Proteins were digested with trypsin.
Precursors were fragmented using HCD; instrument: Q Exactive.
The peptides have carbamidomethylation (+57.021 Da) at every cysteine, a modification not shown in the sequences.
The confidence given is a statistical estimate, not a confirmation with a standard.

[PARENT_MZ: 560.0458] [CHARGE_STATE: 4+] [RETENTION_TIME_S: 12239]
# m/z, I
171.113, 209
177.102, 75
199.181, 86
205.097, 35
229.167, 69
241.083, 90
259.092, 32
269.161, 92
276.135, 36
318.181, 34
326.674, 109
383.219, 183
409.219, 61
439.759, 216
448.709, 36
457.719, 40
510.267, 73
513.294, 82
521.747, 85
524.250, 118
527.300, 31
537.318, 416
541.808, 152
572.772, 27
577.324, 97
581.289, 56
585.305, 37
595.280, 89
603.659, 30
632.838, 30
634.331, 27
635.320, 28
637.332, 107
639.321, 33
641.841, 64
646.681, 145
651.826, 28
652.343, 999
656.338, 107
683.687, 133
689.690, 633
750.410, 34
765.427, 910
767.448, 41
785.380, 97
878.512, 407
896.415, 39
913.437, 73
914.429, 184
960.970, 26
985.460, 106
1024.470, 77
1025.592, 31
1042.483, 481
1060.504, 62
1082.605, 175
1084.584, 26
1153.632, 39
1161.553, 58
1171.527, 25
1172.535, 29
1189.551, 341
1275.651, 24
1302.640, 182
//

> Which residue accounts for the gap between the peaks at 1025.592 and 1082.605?
The difference is 57.013, which corresponds to glycine (G), residue mass 57.021.

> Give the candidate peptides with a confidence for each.
GIEERIQEEAGFLIDSFRK, probability 99%

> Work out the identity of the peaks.
y4 at 537.318; y4++ at 269.161; y5 at 652.343; y5++ at 326.674; y6 at 765.427; y6++ at 383.219; y7 at 878.512; y7++ at 439.759; y8 at 1025.592; y8++ at 513.294; y9 at 1082.605; y9++ at 541.808; y10 at 1153.632; y10++ at 577.324; y11++ at 641.841; y15+++ at 603.659; y16+++ at 646.681; y17+++ at 689.690; b2 at 171.113; b5 at 585.305; y5-H2O at 634.331; y5-NH3 at 635.320; y11-H2O++ at 632.838; int. GF-CO at 177.102; int. GF at 205.097; int. EE-H2O at 241.083; int. EE at 259.092; int. AGF at 276.135; int. GFL at 318.181

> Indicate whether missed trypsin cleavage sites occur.
The sequence shows 2: after R5 and R18.

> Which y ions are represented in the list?
y4, y5, y6, y7, y8, y9, y10, y11, y15, y16 and y17.

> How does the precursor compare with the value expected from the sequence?
m/z calculated: 560.0445. Resulting error: +2.4 ppm.